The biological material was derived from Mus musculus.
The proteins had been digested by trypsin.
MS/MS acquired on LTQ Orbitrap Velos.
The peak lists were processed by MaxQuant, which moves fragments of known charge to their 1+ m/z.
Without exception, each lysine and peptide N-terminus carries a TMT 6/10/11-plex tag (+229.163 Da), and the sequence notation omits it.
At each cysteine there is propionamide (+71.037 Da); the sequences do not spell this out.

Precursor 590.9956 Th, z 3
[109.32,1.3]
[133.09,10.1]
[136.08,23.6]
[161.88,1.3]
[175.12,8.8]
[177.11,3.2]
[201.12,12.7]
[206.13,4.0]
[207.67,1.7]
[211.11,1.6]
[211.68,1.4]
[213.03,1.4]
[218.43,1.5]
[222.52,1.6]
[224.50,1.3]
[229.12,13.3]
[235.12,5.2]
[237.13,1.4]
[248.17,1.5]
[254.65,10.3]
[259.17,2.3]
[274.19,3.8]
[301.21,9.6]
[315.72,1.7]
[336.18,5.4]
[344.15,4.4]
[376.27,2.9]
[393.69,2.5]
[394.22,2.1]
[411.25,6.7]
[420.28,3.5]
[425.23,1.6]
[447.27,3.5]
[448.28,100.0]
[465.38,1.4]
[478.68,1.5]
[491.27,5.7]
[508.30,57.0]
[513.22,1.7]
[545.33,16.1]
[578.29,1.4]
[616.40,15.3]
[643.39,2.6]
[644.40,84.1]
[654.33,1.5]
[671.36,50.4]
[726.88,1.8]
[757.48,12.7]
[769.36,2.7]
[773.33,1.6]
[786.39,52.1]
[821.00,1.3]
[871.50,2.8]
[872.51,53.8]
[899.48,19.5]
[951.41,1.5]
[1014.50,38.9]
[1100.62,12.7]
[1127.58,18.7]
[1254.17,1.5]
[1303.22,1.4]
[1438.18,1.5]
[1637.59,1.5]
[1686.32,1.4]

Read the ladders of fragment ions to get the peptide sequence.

Precursor m/z = 590.9956, charge = 3+, neutral mass = 1769.965 Da.

y series | from C-terminus | start H2O + H+ (19.018):
y1 175.12: +156.10 = R
y2 274.19: +99.07 = V
y3 411.25: +137.06 = H
y4 508.30: +97.05 = P
y5 671.36: +163.06 = Y
y6 786.39: +115.03 = D
y7 899.48: +113.09 = L/I
y8 1014.50: +115.02 = D
y9 1127.58: +113.08 = L/I
MH+ minus the last y ion: 643.39 = a gap, left open

b fragments, read from the N-terminus, starting with one proton (1.007):
b1 301.21: +300.20 = A with the terminal +229.16
b2 448.28: +147.07 = F
b3 545.33: +97.05 = P
b4 644.40: +99.07 = V
b5 757.48: +113.08 = L/I
b6 872.51: +115.03 = D
b8 1100.62: +228.11 = a gap that fits D + L/I, or E + V, or M + P (order open)

Answer: the peptide is AFPVLDIDYPHVR, with calculated mass 1769.967 Da. These steps cannot tell L from I.

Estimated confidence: 0.99
Assignments:
175.12: y1
274.19: y2
411.25: y3
206.13: y3²⁺
508.30: y4
254.65: y4²⁺
671.36: y5
336.18: y5²⁺
786.39: y6
899.48: y7
1014.50: y8
1127.58: y9
301.21: b1
448.28: b2
545.33: b3
644.40: b4
757.48: b5
872.51: b6
1100.62: b8
394.22: y3-NH3
491.27: y4-NH3
769.36: y6-NH3
726.88: y12-H2O²⁺
420.28: a2
616.40: a4
201.12: int(LD-CO)
229.12: int(LD)
235.12: int(PH)
237.13: int(HV)
344.15: int(DID)
136.08: Imm-Y